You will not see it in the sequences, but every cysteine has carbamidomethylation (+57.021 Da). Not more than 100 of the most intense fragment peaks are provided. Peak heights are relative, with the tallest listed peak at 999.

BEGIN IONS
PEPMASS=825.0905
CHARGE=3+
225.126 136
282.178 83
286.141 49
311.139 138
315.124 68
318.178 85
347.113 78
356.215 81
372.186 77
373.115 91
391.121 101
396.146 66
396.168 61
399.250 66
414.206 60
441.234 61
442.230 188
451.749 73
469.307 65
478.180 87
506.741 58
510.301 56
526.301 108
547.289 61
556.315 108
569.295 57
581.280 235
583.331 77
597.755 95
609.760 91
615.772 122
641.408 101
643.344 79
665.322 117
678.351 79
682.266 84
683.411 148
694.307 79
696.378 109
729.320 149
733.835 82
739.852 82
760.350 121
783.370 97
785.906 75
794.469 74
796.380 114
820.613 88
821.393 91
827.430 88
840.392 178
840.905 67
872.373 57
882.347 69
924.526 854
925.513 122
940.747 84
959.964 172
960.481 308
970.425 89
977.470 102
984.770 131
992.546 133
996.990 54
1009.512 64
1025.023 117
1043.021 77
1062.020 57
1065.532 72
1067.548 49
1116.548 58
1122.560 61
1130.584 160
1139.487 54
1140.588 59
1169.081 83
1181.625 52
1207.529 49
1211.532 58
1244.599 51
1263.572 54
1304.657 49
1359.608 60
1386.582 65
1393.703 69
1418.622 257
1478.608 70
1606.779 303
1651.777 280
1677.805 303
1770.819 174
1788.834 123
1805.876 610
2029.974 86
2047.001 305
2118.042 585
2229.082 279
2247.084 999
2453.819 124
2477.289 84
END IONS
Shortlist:
#1 LLEAQLQAQSLEHEEEVEHLK - 0.99
Molecular formula: C107H173N29O38; Share of listed intensity explained: 33%; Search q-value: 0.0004; Species: Mus musculus; Neutral mass: 2472.250 Da; Order not shown by the fragments: S10-H13, E15-V17, E18-K21
Assigned peaks: 356.215 is b3 | 442.230 is y7^2+ | 506.741 is y8^2+ | 526.301 is y4 | 739.852 is y12^2+ | 959.964 is y16^2+ | 1606.779 is y13 | 1677.805 is y14 | 1788.834 is y15-NH3 | 1805.876 is y15 | 2029.974 is y17-NH3 | 2047.001 is y17 | 2118.042 is y18 | 2229.082 is y19-H2O | 2247.084 is y19

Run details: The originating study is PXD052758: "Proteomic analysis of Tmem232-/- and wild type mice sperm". Sample origin: Mus musculus. Sample conditions: material: sperm from caudal epididymis; time: 8 weeks old; multiplexed genotypes: Tmem232 knockout and wild type. Proteins were subjected to digestion with trypsin. Note that the instrument was timsTOF Pro. Where isotope peaks gave a fragment's charge, it was converted to its singly charged m/z.